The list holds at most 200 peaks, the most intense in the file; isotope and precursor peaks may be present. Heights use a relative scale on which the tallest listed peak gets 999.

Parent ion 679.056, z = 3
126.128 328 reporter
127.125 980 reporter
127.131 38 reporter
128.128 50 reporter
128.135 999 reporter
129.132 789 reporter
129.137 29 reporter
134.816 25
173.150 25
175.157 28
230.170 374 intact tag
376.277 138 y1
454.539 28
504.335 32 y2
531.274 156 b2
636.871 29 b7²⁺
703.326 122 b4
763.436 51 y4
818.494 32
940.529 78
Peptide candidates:
1. [+229.1629]-WDGDK[+229.1629]LVC[+57.0215]VQK[+229.1629] (0.99)
Chemical formula: C83[13C]12H154N19[15N]3O24S
Monoisotopic mass: 2034.1541 Da
Neutral mass: 2034.146 Da
Stretches of unproven order: W1-D2, G3-D4, K5-V7, C8-V9

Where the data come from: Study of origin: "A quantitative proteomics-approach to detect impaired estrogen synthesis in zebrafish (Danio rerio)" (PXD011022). The sample was obtained from Danio rerio. Conditions of this sample: material: liver; time: 21 days exposure. The digest was prepared with trypsin. Instrument | Q Exactive.